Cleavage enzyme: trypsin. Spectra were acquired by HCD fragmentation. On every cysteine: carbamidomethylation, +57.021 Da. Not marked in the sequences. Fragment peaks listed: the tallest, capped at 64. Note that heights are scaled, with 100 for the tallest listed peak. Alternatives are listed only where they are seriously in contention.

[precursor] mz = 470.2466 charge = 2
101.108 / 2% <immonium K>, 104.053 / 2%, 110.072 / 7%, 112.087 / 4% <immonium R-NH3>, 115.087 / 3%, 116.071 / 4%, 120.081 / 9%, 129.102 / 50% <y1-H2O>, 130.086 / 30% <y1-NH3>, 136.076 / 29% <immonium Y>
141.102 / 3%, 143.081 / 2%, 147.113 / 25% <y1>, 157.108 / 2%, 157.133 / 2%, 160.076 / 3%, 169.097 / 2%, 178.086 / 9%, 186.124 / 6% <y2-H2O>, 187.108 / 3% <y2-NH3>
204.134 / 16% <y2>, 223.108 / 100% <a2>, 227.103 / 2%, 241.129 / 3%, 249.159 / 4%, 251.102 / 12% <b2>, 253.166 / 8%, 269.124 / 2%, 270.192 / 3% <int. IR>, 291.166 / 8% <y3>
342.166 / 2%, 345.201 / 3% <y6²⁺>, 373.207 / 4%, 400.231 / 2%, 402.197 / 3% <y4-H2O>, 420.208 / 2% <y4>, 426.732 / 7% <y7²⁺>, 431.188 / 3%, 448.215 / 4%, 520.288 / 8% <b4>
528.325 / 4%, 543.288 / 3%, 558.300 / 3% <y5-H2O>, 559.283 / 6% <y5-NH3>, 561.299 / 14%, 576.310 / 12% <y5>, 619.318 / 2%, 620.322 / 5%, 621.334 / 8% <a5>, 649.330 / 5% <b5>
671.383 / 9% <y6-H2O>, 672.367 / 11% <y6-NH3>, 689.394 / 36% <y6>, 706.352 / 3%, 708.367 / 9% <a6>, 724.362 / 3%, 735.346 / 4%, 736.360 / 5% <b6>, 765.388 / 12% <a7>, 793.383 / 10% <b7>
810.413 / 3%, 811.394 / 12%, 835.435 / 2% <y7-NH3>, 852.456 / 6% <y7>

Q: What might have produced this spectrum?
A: SYIRESGK
Assignment confidence: 99%
Not ruled out: none